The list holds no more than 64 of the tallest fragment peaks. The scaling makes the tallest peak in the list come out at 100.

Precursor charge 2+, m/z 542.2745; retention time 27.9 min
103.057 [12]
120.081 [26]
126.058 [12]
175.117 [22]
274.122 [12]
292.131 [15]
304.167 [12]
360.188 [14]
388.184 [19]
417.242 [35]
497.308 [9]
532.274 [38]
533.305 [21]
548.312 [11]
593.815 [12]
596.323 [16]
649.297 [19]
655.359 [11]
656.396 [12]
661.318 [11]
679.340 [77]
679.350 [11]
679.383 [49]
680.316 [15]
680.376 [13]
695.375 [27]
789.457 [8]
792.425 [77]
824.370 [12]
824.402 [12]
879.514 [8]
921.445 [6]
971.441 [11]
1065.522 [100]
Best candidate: QYIFDLER
How sure: secure
PTMs: none
Formula: C50H74N12O15
Theoretical neutral mass: 1082.5397 Da
Explained intensity: 48%
Cleavages seen: 6 of 7
Precursor neutral mass: 1082.534 Da
Order taken from the database: Q1-Y2
Annotation:
y1	175.117
y2	304.167
y3	417.242
y4	532.274
y5	679.340
y6	792.425
b2	292.131
y5-H2O	661.318
b2-H2O	274.122
b3-NH3	388.184
b5-H2O	649.297
imm. F	120.081

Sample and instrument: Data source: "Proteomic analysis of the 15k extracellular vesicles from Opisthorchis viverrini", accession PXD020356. Sample source (organism): Opisthorchis viverrini. The proteins had been digested by trypsin. Data were collected on TripleTOF 6600.